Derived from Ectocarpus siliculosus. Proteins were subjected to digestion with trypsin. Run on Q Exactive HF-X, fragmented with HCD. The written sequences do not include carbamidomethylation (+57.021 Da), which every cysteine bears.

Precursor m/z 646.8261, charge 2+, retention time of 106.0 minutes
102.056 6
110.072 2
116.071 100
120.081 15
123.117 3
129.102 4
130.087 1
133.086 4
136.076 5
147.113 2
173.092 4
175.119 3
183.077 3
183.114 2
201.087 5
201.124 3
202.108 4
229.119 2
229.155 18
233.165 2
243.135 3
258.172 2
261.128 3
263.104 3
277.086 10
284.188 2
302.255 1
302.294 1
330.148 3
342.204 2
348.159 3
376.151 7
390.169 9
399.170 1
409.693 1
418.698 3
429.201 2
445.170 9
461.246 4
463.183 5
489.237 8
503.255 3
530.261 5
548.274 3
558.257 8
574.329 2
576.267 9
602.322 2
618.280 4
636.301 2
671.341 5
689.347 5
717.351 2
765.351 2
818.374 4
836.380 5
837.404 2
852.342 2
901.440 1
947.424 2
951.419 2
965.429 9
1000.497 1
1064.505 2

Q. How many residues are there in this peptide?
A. 11 amino acid residues.

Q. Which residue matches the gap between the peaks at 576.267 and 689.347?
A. Subtraction gives 113.080, which matches the residue mass of leucine or isoleucine (L/I) (113.084).

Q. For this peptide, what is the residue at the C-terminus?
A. Residue: proline (P).

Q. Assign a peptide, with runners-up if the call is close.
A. EAFDIIM(ox)EVLP (prob. 99%)

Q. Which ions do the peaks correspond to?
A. 116.07 [y1+]; 229.16 [y2+]; 201.09 [b2+]; 348.16 [b3+]; 463.18 [b4+]; 576.27 [b5+]; 689.35 [b6+]; 836.38 [b7+]; 965.43 [b8+]; 1064.51 [b9+]; 183.08 [b2-H2O+]; 330.15 [b3-H2O+]; 445.17 [b4-H2O+]; 558.26 [b5-H2O+]; 671.34 [b6-H2O+]; 818.37 [b7-H2O+]; 947.42 [b8-H2O+]; 1000.50 [b9-CH4SO+]; 102.06 [a1+]; 173.09 [a2+]; 548.27 [a5+]; 201.12 [DI-CO internal]; 229.12 [DI internal]; 261.13 [IM(ox) internal]; 263.10 [FD internal]; 277.09 [M(ox)E internal]; 342.20 [DII internal]; 390.17 [IM(ox)E internal]; 489.24 [DIIM(ox) internal]; 503.26 [IIM(ox)E internal]; 120.08 [immonium F]

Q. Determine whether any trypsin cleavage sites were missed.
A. No, none.